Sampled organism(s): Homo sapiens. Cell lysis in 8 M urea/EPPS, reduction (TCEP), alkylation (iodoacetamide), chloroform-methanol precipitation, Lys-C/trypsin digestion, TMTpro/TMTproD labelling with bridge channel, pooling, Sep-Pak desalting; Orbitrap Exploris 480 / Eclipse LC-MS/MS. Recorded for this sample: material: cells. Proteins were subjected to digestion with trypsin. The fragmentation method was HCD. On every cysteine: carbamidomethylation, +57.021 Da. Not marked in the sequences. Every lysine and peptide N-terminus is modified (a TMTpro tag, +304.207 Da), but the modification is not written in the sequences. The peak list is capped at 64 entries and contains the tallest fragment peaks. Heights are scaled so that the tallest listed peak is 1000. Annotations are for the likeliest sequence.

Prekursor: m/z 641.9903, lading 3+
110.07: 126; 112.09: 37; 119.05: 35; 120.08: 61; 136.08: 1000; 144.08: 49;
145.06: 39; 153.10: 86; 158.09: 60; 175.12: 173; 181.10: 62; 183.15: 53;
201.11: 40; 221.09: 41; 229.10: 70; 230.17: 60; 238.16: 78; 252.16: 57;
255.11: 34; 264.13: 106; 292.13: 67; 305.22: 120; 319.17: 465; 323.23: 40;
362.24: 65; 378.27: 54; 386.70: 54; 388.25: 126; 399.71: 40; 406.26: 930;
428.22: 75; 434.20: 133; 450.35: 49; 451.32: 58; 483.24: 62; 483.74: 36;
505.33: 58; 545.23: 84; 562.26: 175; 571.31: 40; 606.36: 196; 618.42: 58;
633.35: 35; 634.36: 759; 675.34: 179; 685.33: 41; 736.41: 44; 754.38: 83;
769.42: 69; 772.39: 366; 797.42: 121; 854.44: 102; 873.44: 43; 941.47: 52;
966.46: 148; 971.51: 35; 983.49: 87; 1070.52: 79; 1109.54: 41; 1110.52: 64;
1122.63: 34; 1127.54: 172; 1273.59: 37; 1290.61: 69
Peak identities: 175.12 [y1], 319.17 [y3], 434.20 [y4], 562.26 [y5], 675.34 [y6], 772.39 [y7], 386.70 [y7^2], 428.22 [y8^2], 983.49 [y9], 1070.52 [y10], 1127.54 [y11], 1290.61 [y12], 406.26 [b1], 634.36 [b3], 797.42 [b4], 854.44 [b5], 941.47 [b6], 158.09 [y1-NH3], 545.23 [y5-NH3], 754.38 [y7-H2O], 966.46 [y9-NH3], 483.24 [y9-H2O^2], 483.74 [y9-NH3^2], 1109.54 [y11-H2O], 1110.52 [y11-NH3], 1273.59 [y12-NH3], 378.27 [a1], 606.36 [a3], 769.42 [a4], 145.06 [GS internal], 153.10 [T(-h2o)P-CO internal], 181.10 [T(-h2o)P internal], 201.11 [PM-CO internal], 221.09 [YG internal], 229.10 [PM internal], 112.09 [immonium R-NH3], 136.08 [immonium Y], 305.22 [cleaved tag]
Best hit: TPMYGSQT(-h2o)PLQDGSR
Confidence: likely, 75%